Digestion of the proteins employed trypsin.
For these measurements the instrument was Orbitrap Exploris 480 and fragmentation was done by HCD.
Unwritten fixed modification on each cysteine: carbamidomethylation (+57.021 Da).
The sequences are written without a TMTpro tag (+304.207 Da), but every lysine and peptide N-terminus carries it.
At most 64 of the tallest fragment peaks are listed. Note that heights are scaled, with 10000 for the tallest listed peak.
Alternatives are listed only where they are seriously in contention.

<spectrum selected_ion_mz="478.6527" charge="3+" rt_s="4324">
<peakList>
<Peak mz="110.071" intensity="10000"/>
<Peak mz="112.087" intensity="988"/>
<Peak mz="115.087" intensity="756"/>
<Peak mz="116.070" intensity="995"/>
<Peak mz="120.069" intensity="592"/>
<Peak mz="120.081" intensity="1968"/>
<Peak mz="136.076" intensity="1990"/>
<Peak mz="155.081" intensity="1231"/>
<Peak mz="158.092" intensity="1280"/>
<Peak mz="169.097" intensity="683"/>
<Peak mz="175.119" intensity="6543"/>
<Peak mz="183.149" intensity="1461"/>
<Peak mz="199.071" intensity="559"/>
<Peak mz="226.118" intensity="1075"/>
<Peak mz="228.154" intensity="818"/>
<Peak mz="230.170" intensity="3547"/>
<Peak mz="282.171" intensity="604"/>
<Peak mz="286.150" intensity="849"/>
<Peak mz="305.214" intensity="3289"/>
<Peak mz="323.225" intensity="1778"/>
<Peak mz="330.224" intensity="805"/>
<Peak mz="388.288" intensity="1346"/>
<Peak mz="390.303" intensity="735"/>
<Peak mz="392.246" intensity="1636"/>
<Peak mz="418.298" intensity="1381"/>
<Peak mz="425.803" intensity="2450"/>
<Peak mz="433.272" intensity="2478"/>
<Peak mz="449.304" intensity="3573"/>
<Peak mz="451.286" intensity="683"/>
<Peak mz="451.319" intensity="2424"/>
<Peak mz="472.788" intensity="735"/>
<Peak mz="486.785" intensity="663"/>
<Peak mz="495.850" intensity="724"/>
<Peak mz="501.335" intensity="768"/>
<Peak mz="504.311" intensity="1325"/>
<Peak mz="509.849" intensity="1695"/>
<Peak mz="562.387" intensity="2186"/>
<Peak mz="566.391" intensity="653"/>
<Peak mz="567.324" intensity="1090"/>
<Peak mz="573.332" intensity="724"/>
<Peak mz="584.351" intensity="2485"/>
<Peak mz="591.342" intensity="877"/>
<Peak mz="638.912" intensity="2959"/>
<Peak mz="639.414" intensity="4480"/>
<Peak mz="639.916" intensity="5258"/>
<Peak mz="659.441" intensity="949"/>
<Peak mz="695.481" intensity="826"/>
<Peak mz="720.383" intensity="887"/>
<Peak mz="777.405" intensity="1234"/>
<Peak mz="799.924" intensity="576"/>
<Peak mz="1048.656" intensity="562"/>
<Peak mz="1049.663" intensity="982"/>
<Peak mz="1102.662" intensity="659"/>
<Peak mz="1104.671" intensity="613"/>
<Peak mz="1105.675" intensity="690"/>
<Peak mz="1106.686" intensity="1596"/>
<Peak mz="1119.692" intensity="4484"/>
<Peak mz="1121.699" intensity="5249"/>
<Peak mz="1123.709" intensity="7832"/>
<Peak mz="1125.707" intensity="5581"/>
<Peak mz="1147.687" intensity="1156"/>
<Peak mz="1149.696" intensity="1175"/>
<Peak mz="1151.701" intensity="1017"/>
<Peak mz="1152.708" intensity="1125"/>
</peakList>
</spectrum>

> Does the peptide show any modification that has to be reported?
No modifications to list.

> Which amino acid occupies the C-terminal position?
Residue: arginine (R).

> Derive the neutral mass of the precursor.
In daltons, 1432.936, from (m/z − 1.00728) × 3.

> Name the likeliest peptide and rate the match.
IKPALQR, fairly confident; LKPALQR, doubtful

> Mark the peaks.
| m/z | ion |
|---|---|
| 112.087 | imm R-NH3 |
| 158.092 | y1-NH3 |
| 175.119 | y1 |
| 286.150 | y2-NH3 |
| 305.214 | whole tag |
| 390.303 | a1 |
| 418.298 | b1 |
| 425.803 | b2²⁺ |
| 501.335 | b4-NH3²⁺ |
| 509.849 | b4²⁺ |
| 566.391 | b5²⁺ |
| 567.324 | y5-NH3 |
| 584.351 | y5 |